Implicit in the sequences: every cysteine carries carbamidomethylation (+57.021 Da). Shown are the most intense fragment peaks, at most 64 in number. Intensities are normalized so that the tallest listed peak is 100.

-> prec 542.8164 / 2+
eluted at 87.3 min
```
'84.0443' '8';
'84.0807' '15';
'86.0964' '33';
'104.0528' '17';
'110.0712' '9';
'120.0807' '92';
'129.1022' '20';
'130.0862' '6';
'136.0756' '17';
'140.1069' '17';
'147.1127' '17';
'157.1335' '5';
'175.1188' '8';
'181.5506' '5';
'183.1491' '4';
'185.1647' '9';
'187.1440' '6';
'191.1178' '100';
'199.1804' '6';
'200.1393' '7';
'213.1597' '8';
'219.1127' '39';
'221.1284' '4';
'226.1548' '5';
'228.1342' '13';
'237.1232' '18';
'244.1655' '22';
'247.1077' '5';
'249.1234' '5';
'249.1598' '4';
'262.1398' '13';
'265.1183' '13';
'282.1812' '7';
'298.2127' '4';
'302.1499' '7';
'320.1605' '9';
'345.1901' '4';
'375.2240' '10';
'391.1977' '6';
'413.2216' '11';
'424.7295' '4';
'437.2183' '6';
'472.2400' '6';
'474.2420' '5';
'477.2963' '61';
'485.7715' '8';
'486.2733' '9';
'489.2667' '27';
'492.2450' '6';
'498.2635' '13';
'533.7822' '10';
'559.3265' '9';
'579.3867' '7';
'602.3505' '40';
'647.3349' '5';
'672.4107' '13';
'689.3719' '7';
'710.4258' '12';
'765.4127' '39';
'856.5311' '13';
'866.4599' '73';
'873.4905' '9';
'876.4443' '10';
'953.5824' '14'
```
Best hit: MPK(+56.03)IK(+56.03)MPK
Probability correct: 0.90
Other possibilities: none in contention
Modified residues: propionylation on K3 and propionylation on K5; Elemental formula: C50H89N11O11S2; Precursor mass error: -0.2 ppm; Matched intensity: 27%; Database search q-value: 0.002; Taxon: Homo sapiens; Precursor neutral mass: 1083.618 Da
Fragment annotation:
| m/z | ion |
|---|---|
| 84.0807 | immonium K-NH3 |
| 86.0964 | immonium L/I |
| 104.0528 | immonium M |
| 129.1022 | y1-H2O |
| 130.0862 | y1-NH3 |
| 147.1127 | y1 |
| 226.1548 | y2-H2O |
| 244.1655 | y2 |
| 413.2216 | b3 |
| 477.2963 | y7²⁺ |
| 559.3265 | y4 |
| 579.3867 | PK(+56.03)IK(+56.03) internal |
| 672.4107 | y5 |
| 710.4258 | b5 |
| 856.5311 | y6 |
| 953.5824 | y7 |

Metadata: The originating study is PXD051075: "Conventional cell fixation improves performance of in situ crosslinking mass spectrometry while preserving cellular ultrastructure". The study covers Escherichia coli and Homo sapiens. Conditions of this sample: strain: A549; material: cells; treatment: 4% formaldehyde fixation; dose: 1 mM labeling reagent; time: 30 min labeling; medium: Ham's F-12K with 10% FBS. Proteolysis was carried out with trypsin. These are HCD spectra acquired on Orbitrap Eclipse.